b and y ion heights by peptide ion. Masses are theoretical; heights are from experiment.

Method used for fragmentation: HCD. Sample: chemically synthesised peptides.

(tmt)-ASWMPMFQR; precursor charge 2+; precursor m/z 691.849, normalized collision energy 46
mz:175.119 | ab:0.55 | id:y1
mz:301.207 | ab:0.37 | id:b1
mz:303.178 | ab:0.09 | id:y2
mz:388.239 | ab:0.70 | id:b2
mz:450.246 | ab:0.11 | id:y3
mz:574.319 | ab:0.91 | id:b3
mz:678.339 | ab:0.34 | id:y5
mz:705.359 | ab:1.00 | id:b4
mz:802.412 | ab:0.05 | id:b5
mz:809.380 | ab:0.10 | id:y6
mz:933.452 | ab:0.08 | id:b6
mz:995.459 | ab:0.06 | id:y7
mz:1082.491 | ab:0.08 | id:y8

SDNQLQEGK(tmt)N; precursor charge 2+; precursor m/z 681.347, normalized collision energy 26
mz:317.109 | ab:0.07 | id:b3
mz:445.168 | ab:0.45 | id:b4
mz:547.340 | ab:0.67 | id:y3
mz:558.252 | ab:0.40 | id:b5
mz:580.317 | ab:0.11 | id:y8²⁺
mz:615.320 | ab:0.16 | id:b9²⁺
mz:676.383 | ab:0.71 | id:y4
mz:686.310 | ab:0.10 | id:b6
mz:804.441 | ab:1.00 | id:y5
mz:815.353 | ab:0.09 | id:b7
mz:917.525 | ab:0.56 | id:y6

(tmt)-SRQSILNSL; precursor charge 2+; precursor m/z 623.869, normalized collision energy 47
mz:132.102 | ab:0.36 | id:y1
mz:219.134 | ab:0.40 | id:y2
mz:317.202 | ab:0.20 | id:b1
mz:333.177 | ab:0.02 | id:y3
mz:344.701 | ab:1.00 | id:b4²⁺
mz:401.243 | ab:0.34 | id:b5²⁺
mz:457.785 | ab:0.22 | id:b6²⁺
mz:473.303 | ab:0.31 | id:b2
mz:514.806 | ab:0.28 | id:b7²⁺
mz:558.322 | ab:0.04 | id:b8²⁺
mz:601.362 | ab:0.06 | id:b3
mz:646.377 | ab:0.07 | id:y6
mz:688.394 | ab:0.26 | id:b4
mz:801.478 | ab:0.16 | id:b5
mz:914.562 | ab:0.05 | id:b6
mz:930.537 | ab:0.03 | id:y8
mz:1028.605 | ab:0.04 | id:b7

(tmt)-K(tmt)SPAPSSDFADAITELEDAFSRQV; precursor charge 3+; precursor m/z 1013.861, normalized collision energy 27
mz:246.145 | ab:0.04 | id:y2
mz:421.779 | ab:0.07 | id:b4²⁺
mz:489.278 | ab:0.14 | id:y4
mz:513.821 | ab:0.06 | id:b6²⁺
mz:557.337 | ab:0.03 | id:b7²⁺
mz:614.851 | ab:0.41 | id:b8²⁺
mz:636.346 | ab:0.11 | id:y5
mz:688.385 | ab:0.19 | id:b9²⁺
mz:707.383 | ab:0.18 | id:y6
mz:723.903 | ab:0.30 | id:b10²⁺
mz:781.417 | ab:0.69 | id:b11²⁺
mz:816.935 | ab:1.00 | id:b12²⁺
mz:822.410 | ab:0.18 | id:y7
mz:842.550 | ab:0.09 | id:b4
mz:873.477 | ab:0.91 | id:b13²⁺
mz:924.001 | ab:0.26 | id:b14²⁺
mz:951.453 | ab:0.25 | id:y8
mz:988.522 | ab:0.34 | id:b15²⁺
mz:1045.065 | ab:0.17 | id:b16²⁺
mz:1064.537 | ab:0.19 | id:y9
mz:1109.586 | ab:0.13 | id:b17²⁺
mz:1167.099 | ab:0.19 | id:b18²⁺
mz:1193.580 | ab:0.12 | id:y10
mz:1202.618 | ab:0.09 | id:b19²⁺
mz:1276.152 | ab:0.07 | id:b20²⁺
mz:1294.627 | ab:0.43 | id:y11
mz:1397.719 | ab:0.05 | id:b22²⁺
mz:1407.711 | ab:0.14 | id:y12
mz:1478.749 | ab:0.07 | id:y13

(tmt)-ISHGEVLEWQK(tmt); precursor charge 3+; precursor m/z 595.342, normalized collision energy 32
mz:252.671 | ab:0.01 | id:y2²⁺
mz:284.176 | ab:0.07 | id:b3²⁺
mz:312.687 | ab:0.14 | id:b4²⁺
mz:343.254 | ab:0.02 | id:b1
mz:345.710 | ab:0.04 | id:y3²⁺
mz:376.276 | ab:0.31 | id:y1
mz:377.208 | ab:1.00 | id:b5²⁺
mz:426.742 | ab:0.79 | id:b6²⁺
mz:430.286 | ab:0.03 | id:b2
mz:483.285 | ab:0.17 | id:b7²⁺
mz:504.334 | ab:0.36 | id:y2
mz:547.806 | ab:0.23 | id:b8²⁺
mz:567.345 | ab:0.07 | id:b3
mz:624.367 | ab:0.03 | id:b4
mz:640.845 | ab:0.03 | id:b9²⁺
mz:690.414 | ab:0.40 | id:y3
mz:704.875 | ab:0.01 | id:b10²⁺
mz:753.409 | ab:0.16 | id:b5
mz:819.456 | ab:0.28 | id:y4
mz:852.478 | ab:0.12 | id:b6
mz:932.540 | ab:0.13 | id:y5
mz:965.562 | ab:0.05 | id:b7
mz:1031.609 | ab:0.03 | id:y6
mz:1094.604 | ab:0.09 | id:b8

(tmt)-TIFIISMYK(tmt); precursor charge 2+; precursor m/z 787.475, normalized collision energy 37
mz:331.218 | ab:0.75 | id:b1
mz:376.276 | ab:0.66 | id:y1
mz:444.302 | ab:0.60 | id:b2
mz:539.339 | ab:0.41 | id:y2
mz:591.370 | ab:1.00 | id:b3
mz:670.380 | ab:0.24 | id:y3
mz:704.454 | ab:0.69 | id:b4
mz:757.412 | ab:0.81 | id:y4
mz:817.539 | ab:0.45 | id:b5
mz:870.496 | ab:0.62 | id:y5
mz:904.570 | ab:0.25 | id:b6
mz:983.580 | ab:0.28 | id:y6
mz:1035.611 | ab:0.07 | id:b7
mz:1130.648 | ab:0.35 | id:y7
mz:1198.674 | ab:0.07 | id:b8
mz:1243.732 | ab:0.18 | id:y8

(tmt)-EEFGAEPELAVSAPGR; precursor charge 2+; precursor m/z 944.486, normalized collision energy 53
mz:175.119 | ab:0.55 | id:y1
mz:232.140 | ab:0.06 | id:y2
mz:329.193 | ab:0.41 | id:y3
mz:359.213 | ab:1.00 | id:b1
mz:400.230 | ab:0.13 | id:y4
mz:487.262 | ab:0.12 | id:y5
mz:488.255 | ab:0.85 | id:b2
mz:586.331 | ab:0.03 | id:y6
mz:635.324 | ab:0.30 | id:b3
mz:657.368 | ab:0.03 | id:y7
mz:692.345 | ab:0.61 | id:b4
mz:763.382 | ab:0.34 | id:b5
mz:770.452 | ab:0.02 | id:y8
mz:892.425 | ab:0.29 | id:b6
mz:989.478 | ab:0.03 | id:b7
mz:996.547 | ab:0.03 | id:y10
mz:1118.520 | ab:0.04 | id:b8

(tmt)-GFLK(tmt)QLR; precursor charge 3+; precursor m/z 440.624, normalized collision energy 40
mz:175.119 | ab:1.00 | id:y1
mz:287.192 | ab:0.26 | id:b1
mz:288.203 | ab:0.12 | id:y2
mz:387.263 | ab:0.05 | id:y4²⁺
mz:416.262 | ab:0.10 | id:y3
mz:434.260 | ab:0.71 | id:b2
mz:443.805 | ab:0.06 | id:y5²⁺
mz:452.805 | ab:0.81 | id:b4²⁺
mz:516.834 | ab:0.30 | id:b5²⁺
mz:517.340 | ab:0.20 | id:y6²⁺
mz:547.344 | ab:0.28 | id:b3
mz:773.519 | ab:0.02 | id:y4
mz:886.604 | ab:0.01 | id:y5

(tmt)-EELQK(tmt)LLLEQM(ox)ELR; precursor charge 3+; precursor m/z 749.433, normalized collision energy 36
mz:175.119 | ab:0.60 | id:y1
mz:288.203 | ab:1.00 | id:y2
mz:359.213 | ab:0.30 | id:b1
mz:488.255 | ab:0.30 | id:b2
mz:543.832 | ab:0.60 | id:b5²⁺
mz:600.374 | ab:0.80 | id:b6²⁺
mz:601.339 | ab:0.20 | id:b3
mz:656.916 | ab:1.00 | id:b7²⁺
mz:713.458 | ab:0.60 | id:b8²⁺
mz:729.398 | ab:0.20 | id:b4
mz:777.979 | ab:0.80 | id:b9²⁺
mz:842.008 | ab:0.50 | id:b10²⁺
mz:934.466 | ab:0.10 | id:y7
mz:980.047 | ab:0.10 | id:b12²⁺
mz:1036.589 | ab:0.10 | id:b13²⁺
mz:1047.550 | ab:0.20 | id:y8

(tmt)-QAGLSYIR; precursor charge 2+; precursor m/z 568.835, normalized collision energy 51
mz:175.119 | ab:0.97 | id:y1
mz:288.203 | ab:0.10 | id:y2
mz:326.195 | ab:0.01 | id:y5²⁺
mz:358.229 | ab:0.62 | id:b1
mz:429.266 | ab:0.34 | id:b2
mz:451.266 | ab:0.06 | id:y3
mz:486.287 | ab:1.00 | id:b3
mz:538.298 | ab:0.05 | id:y4
mz:599.371 | ab:0.51 | id:b4
mz:651.382 | ab:0.02 | id:y5
mz:686.403 | ab:0.27 | id:b5
mz:708.404 | ab:0.03 | id:y6
mz:779.441 | ab:0.05 | id:y7
mz:849.467 | ab:0.01 | id:b6

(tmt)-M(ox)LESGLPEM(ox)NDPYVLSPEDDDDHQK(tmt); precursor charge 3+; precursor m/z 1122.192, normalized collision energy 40
mz:321.200 | ab:0.04 | id:y3²⁺
mz:376.276 | ab:0.43 | id:y1
mz:377.206 | ab:0.13 | id:b1
mz:378.714 | ab:0.03 | id:y4²⁺
mz:490.290 | ab:0.07 | id:b2
mz:493.741 | ab:0.03 | id:y6²⁺
mz:504.334 | ab:0.46 | id:y2
mz:551.254 | ab:0.04 | id:y7²⁺
mz:615.775 | ab:0.01 | id:y8²⁺
mz:619.332 | ab:0.13 | id:b3
mz:641.393 | ab:0.71 | id:y3
mz:664.302 | ab:0.13 | id:y9²⁺
mz:706.364 | ab:0.09 | id:b4
mz:707.818 | ab:0.06 | id:y10²⁺
mz:756.420 | ab:0.24 | id:y4
mz:763.386 | ab:0.54 | id:b5
mz:871.447 | ab:0.15 | id:y5
mz:876.470 | ab:1.00 | id:b6
mz:973.523 | ab:0.02 | id:b7
mz:986.474 | ab:0.15 | id:y6
mz:1101.501 | ab:0.11 | id:y7
mz:1102.565 | ab:0.13 | id:b8
mz:1230.544 | ab:0.04 | id:y8
mz:1327.596 | ab:0.39 | id:y9
mz:1363.644 | ab:0.01 | id:b10
mz:1414.628 | ab:0.33 | id:y10
mz:1478.670 | ab:0.05 | id:b11
mz:1527.712 | ab:0.11 | id:y11
mz:1626.781 | ab:0.04 | id:y12

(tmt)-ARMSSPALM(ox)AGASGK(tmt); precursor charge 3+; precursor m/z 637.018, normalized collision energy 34
mz:229.158 | ab:0.03 | id:b2²⁺
mz:260.668 | ab:0.05 | id:y3²⁺
mz:296.187 | ab:0.01 | id:y4²⁺
mz:301.207 | ab:0.03 | id:b1
mz:324.698 | ab:0.01 | id:y5²⁺
mz:338.194 | ab:0.03 | id:b4²⁺
mz:360.216 | ab:0.04 | id:y6²⁺
mz:376.276 | ab:0.12 | id:y1
mz:381.710 | ab:0.07 | id:b5²⁺
mz:430.237 | ab:0.03 | id:b6²⁺
mz:433.297 | ab:0.46 | id:y2
mz:433.734 | ab:0.05 | id:y7²⁺
mz:465.755 | ab:0.34 | id:b7²⁺
mz:490.276 | ab:0.03 | id:y8²⁺
mz:520.329 | ab:0.76 | id:y3
mz:522.297 | ab:0.80 | id:b8²⁺
mz:574.321 | ab:0.04 | id:y10²⁺
mz:591.366 | ab:0.36 | id:y4
mz:595.815 | ab:1.00 | id:b9²⁺
mz:617.837 | ab:0.04 | id:y11²⁺
mz:631.333 | ab:0.51 | id:b10²⁺
mz:648.388 | ab:0.87 | id:y5
mz:659.844 | ab:0.36 | id:b11²⁺
mz:695.363 | ab:0.18 | id:b12²⁺
mz:719.425 | ab:0.50 | id:y6
mz:738.879 | ab:0.07 | id:b13²⁺
mz:762.413 | ab:0.03 | id:b5
mz:866.460 | ab:0.07 | id:y7
mz:930.503 | ab:0.12 | id:b7
mz:1043.587 | ab:0.09 | id:b8
mz:1190.622 | ab:0.01 | id:b9

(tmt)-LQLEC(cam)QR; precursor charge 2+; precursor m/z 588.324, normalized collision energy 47
mz:175.119 | ab:0.65 | id:y1
mz:303.178 | ab:0.13 | id:y2
mz:343.254 | ab:0.56 | id:b1
mz:463.208 | ab:0.27 | id:y3
mz:471.313 | ab:1.00 | id:b2
mz:584.397 | ab:0.30 | id:b3
mz:592.251 | ab:0.06 | id:y4
mz:705.335 | ab:0.07 | id:y5
mz:713.440 | ab:0.21 | id:b4
mz:833.393 | ab:0.06 | id:y6
mz:873.470 | ab:0.01 | id:b5

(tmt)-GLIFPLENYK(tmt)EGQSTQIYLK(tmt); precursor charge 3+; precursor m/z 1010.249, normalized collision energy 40
mz:287.192 | ab:0.40 | id:b1
mz:376.276 | ab:0.56 | id:y1
mz:400.276 | ab:1.00 | id:b2
mz:489.360 | ab:0.29 | id:y2
mz:513.360 | ab:0.95 | id:b3
mz:652.423 | ab:0.35 | id:y3
mz:660.428 | ab:0.61 | id:b4
mz:757.481 | ab:0.04 | id:b5
mz:765.507 | ab:0.13 | id:y4
mz:817.490 | ab:0.06 | id:b10²⁺
mz:870.565 | ab:0.08 | id:b6
mz:877.017 | ab:0.03 | id:y11²⁺
mz:882.011 | ab:0.08 | id:b11²⁺
mz:893.566 | ab:0.05 | id:y5
mz:910.522 | ab:0.04 | id:b12²⁺
mz:958.548 | ab:0.03 | id:y12²⁺
mz:974.551 | ab:0.12 | id:b13²⁺
mz:994.613 | ab:0.08 | id:y6
mz:999.608 | ab:0.10 | id:b7
mz:1015.570 | ab:0.07 | id:y13²⁺
mz:1018.067 | ab:0.03 | id:b14²⁺
mz:1068.591 | ab:0.05 | id:b15²⁺
mz:1081.646 | ab:0.12 | id:y7
mz:1113.651 | ab:0.07 | id:b8
mz:1132.620 | ab:0.09 | id:b16²⁺
mz:1185.159 | ab:0.09 | id:y16²⁺
mz:1209.704 | ab:0.02 | id:y8
mz:1258.694 | ab:0.05 | id:y17²⁺
mz:1266.725 | ab:0.10 | id:y9
mz:1276.714 | ab:0.05 | id:b9
mz:1395.768 | ab:0.06 | id:y10